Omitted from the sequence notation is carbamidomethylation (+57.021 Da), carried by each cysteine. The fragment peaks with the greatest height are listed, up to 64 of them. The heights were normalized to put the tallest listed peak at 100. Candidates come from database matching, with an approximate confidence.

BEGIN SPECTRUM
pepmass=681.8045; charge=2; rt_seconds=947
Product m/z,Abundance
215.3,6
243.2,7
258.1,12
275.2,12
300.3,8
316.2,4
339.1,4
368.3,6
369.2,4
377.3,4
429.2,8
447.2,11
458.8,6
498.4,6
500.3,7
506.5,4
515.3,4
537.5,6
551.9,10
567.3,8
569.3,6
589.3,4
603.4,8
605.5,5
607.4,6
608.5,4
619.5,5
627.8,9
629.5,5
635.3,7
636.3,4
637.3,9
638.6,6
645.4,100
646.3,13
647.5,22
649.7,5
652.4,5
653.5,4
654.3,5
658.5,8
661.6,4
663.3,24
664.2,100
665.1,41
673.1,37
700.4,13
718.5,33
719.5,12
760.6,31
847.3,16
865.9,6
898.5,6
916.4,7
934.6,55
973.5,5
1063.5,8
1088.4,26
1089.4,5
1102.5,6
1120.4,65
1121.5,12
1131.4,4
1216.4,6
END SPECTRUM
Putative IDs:
1. LEGESSDPTGDQK 0.99
Modifications: none
Formula: C54H87N15O26
Error: -0.2 ppm
Explained intensity: 59%
Cleavages seen: 10 of 12
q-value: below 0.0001
Precursor neutral mass: 1361.594 Da
Order taken from the database: L1-E2, P8-T9
Fragment assignments:
m/z 215.3: a2
m/z 243.2: b2
m/z 258.1: y2-NH3
m/z 275.2: y2
m/z 300.3: b3
m/z 447.2: y4
m/z 498.4: b5-H2O
m/z 551.9: y11-H2O 2+
m/z 603.4: b6
m/z 645.4: y6
m/z 646.3: y6 isotope
m/z 673.1: p-H2O 2+
m/z 700.4: b7-H2O
m/z 718.5: b7
m/z 719.5: b7 isotope
m/z 760.6: y7
m/z 847.3: y8
m/z 898.5: b9-H2O
m/z 934.6: y9
m/z 973.5: b10
m/z 1063.5: y10
m/z 1088.4: b11
m/z 1089.4: b11 isotope
m/z 1102.5: y11-H2O
m/z 1120.4: y11
m/z 1121.5: y11 isotope
m/z 1216.4: b12

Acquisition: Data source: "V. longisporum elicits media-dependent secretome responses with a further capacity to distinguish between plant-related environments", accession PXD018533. The sample was taken from Verticillium longisporum. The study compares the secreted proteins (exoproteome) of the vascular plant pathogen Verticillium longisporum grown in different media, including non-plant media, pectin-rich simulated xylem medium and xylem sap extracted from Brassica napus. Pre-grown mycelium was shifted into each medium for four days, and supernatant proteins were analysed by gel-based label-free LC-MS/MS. Recorded for this sample: strain: Vl43; material: culture supernatant (exoproteome); medium: simulated xylem medium; time: 4 days in test medium after 4 days pre-culture. Digestion of the proteins employed trypsin. The mass spectrometer used was LTQ Orbitrap Velos, with CID as the fragmentation method. Fragments were measured at unit resolution, so match them within 0.5 m/z.